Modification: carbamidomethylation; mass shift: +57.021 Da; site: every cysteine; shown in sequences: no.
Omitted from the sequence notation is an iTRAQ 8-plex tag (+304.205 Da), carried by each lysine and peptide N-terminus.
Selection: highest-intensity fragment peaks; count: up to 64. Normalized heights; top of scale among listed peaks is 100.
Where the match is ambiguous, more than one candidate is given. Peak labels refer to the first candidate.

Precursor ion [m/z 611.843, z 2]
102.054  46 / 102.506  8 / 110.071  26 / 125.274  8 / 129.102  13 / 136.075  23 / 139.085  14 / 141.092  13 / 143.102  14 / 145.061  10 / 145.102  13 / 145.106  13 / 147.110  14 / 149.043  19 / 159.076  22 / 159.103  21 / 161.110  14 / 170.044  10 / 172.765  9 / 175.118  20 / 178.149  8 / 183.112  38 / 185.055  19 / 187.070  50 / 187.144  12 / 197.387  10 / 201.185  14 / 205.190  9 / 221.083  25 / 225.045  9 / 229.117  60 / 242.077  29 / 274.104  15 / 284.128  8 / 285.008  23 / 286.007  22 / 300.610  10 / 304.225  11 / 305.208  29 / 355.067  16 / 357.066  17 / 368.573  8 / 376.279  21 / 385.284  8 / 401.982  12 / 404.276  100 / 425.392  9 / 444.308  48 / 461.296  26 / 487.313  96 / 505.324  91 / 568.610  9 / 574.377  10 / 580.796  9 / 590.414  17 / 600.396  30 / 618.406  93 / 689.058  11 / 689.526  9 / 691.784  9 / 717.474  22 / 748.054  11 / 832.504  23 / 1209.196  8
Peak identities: none
Top hit: unknown

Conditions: Sample origin: Phaeodactylum tricornutum. Experimental condition: material: cells; fraction: fraction 2. The data come from LTQ Orbitrap Velos.